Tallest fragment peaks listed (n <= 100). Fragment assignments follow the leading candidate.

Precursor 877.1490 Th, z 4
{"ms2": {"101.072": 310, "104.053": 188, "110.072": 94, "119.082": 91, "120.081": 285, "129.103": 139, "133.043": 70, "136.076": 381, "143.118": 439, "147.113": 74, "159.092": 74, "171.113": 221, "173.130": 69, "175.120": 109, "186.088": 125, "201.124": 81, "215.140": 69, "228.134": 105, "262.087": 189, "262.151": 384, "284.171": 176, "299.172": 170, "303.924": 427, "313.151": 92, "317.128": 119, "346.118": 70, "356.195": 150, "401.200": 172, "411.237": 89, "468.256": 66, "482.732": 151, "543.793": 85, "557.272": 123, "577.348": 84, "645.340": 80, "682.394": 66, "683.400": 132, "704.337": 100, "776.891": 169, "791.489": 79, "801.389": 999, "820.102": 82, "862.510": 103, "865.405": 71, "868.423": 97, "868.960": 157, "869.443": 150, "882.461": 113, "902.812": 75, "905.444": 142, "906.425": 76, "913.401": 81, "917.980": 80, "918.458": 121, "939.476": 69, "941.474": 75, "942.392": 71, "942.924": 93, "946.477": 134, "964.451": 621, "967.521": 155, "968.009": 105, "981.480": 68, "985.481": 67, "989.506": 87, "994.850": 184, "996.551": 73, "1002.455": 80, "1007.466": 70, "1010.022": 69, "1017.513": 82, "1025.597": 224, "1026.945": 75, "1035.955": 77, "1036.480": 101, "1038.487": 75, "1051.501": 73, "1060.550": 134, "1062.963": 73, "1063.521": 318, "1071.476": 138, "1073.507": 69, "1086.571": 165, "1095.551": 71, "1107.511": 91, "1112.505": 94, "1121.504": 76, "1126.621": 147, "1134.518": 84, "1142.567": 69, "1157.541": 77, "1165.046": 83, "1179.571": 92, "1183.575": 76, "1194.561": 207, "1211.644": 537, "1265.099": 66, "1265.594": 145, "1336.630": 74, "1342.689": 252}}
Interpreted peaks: 147.113 y1 +K, 284.171 y2 +H, 557.272 y5 +TGD, 704.337 y6 +F, 801.389 y7 +P, 401.200 y7++, 964.451 y8 +Y, 482.732 y8++, 1063.521 y9 +V, 1194.561 y10 +M, 1265.594 y11 +A, 1336.630 y12 +A, 1265.099 y22++, 1112.505 y29+++, 171.113 b2 +AV, 299.172 b3 +Q, 356.195 b4 +G, 1035.955 b18++, 129.103 y1-H2O, 1026.945 b18-H2O++, 143.118 a2, 317.128 int. QGM, 101.072 Imm-Q, 104.053 Imm-M, 110.072 Imm-H, 120.081 Imm-F, 133.043 Imm-C(cam), 136.076 Imm-Y
Top candidate: AVQGMLDFDYVC[Carbamidomethyl]SRDEPSVAAMVYPFTGDHK (90%)
Molecular formula: C154H229N39O49S3 | Precursor error: -3.4 ppm | Intensity explained: 42% | Bond coverage: 15 of 30 | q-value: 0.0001 | Protein: ATP-citrate synthase (Acly, Q91V92) | Residues: 498-528 | Precursor neutral mass: 3504.567 Da | Residues the ladder does not order: A1-V2, M5-D9, Y10-S18, T27-D29
Likely also present: LGNQMGEYATLFALAR [z=2] - 175.120 y1, 577.348 y5, 862.510 y8, 1211.644 y11, 1342.689 y12

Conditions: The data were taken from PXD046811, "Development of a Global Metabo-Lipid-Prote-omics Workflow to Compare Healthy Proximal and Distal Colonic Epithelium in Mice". The sample was prepared from Mus musculus. Conditions of this sample: genotype: wild type; health: healthy. Enzyme: trypsin. The fragmentation method was HCD, and the measurements were made on Q Exactive HF-X.